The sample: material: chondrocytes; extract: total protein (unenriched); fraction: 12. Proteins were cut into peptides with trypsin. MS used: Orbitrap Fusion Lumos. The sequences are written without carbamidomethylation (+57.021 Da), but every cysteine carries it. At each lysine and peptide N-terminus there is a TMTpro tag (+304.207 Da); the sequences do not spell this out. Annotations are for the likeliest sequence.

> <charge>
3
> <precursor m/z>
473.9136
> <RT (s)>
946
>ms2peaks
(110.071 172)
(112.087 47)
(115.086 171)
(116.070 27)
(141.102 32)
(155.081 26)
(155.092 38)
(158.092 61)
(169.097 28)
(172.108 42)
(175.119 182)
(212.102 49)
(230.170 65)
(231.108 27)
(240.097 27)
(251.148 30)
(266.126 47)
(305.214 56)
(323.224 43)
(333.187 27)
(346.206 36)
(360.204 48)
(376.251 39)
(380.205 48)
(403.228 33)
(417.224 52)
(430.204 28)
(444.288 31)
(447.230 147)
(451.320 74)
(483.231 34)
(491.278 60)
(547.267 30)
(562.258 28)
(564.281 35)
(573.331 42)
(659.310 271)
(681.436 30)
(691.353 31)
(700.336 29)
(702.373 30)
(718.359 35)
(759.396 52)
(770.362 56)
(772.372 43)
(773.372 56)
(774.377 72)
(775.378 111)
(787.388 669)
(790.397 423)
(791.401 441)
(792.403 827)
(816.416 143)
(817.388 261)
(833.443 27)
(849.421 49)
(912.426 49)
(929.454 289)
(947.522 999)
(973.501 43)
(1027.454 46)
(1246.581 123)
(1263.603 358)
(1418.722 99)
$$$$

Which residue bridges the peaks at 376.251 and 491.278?
The spacing of 115.027 matches aspartate (D), whose residue mass is 115.027.

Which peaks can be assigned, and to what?
175.119: y1, 333.187: y3, 447.230: y4, 562.258: y5, 659.310: y6, 929.454: y9, 376.251: b1, 491.278: b2, 973.501: b7, 158.092: y1-NH3, 430.204: y4-NH3, 912.426: y9-NH3, 1027.454: y10-NH3, 112.087: R-NH3 immonium, 305.214: cleaved tag

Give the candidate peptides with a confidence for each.
ADGGRPDNTGR (99%)

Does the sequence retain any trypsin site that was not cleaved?
Missed sites: 0.

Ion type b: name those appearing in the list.
b1, b2 and b7.

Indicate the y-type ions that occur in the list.
y1, y3, y4, y5, y6 and y9.